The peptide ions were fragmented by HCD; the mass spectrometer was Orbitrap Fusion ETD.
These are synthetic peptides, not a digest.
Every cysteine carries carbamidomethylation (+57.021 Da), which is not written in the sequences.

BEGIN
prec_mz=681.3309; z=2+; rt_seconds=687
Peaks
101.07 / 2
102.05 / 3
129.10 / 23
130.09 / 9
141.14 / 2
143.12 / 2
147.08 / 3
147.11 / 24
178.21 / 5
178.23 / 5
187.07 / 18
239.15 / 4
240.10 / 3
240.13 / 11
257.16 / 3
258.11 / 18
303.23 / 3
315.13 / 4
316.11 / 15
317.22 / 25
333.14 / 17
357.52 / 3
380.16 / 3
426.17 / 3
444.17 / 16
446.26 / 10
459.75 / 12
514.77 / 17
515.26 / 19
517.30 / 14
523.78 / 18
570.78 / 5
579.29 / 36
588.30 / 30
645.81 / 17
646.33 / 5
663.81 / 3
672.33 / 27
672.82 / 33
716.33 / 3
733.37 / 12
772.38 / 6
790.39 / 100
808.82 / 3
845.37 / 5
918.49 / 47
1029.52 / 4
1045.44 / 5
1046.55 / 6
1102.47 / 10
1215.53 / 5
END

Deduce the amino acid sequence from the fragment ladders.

The neutral mass of the precursor (m/z 681.3309, 2+) is 1360.647 Da.

y fragments, read from the C-terminus, starting with one water and one proton (19.018):
y1 147.11: +128.09 = K
y3 317.22: +170.11 = a gap, perhaps A + V, or G + L/I
y4 446.26: +129.04 = E
y5 517.30: +71.04 = A
y6 646.33: +129.03 = E
y7 733.37: +87.04 = S
y8 790.39: +57.02 = G
y9 918.49: +128.10 = K
y10 1046.55: +128.06 = Q
End of the y ladder to MH+: 315.10 = a gap, perhaps E + W

b fragments, read from the N-terminus, starting with one proton (1.007):
b 187.07: +186.06 = a gap, perhaps W, or A + D, or E + G
b 316.11: +129.04 = E
b 444.17: +128.06 = Q
b 716.33: +272.16 = a stretch of undetermined residues
b 845.37: +129.04 = E
b 1045.44: +200.07 = a gap, perhaps A + E
b 1102.47: +57.03 = G
From the end of the b ladder to the whole peptide (MH+, less water): 241.17 = a gap, perhaps K + L/I

Joining the ladders at b 1102.47 and y 147.11: 113.08 = L/I

What the steps support is [gap 186.06]EQKGSEAEGLK; they leave the rest open. Leu and Ile weigh the same, so both are written L.

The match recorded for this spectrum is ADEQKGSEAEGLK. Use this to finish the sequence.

186.06: AD, 186.064 by calculation
The whole peptide comes to 1360.647 Da, against 1360.647 measured.

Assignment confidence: 0.99
Annotated peaks:
  790.39 y8+
  918.49 y9+
  579.29 y11-H2O++
  672.82 precursor-NH3++
  588.30 y11++
  672.33 precursor-H2O++
  317.22 y3+
  147.11 y1+
  129.10 y1-H2O+
  515.26 y10-NH3++
  187.07 b2+
  523.78 y10++
  258.11 EQ internal
  514.77 y10-H2O++
  645.81 y12++
  444.17 b4+
  316.11 b3+
  517.30 y5+
  733.37 y7+
  459.75 y9++
  1102.47 b11+
  446.26 y4+
  130.09 y1-NH3+
  1046.55 y10+
  772.38 y8-H2O+
  1215.53 b12+
  646.33 y6+
  1045.44 b10+
  845.37 b8+
  1029.52 y10-NH3+
  426.17 b4-H2O+
  240.10 EQ-H2O internal
  716.33 b7+
  257.16 QK internal
  102.05 immonium E
  101.07 immonium Q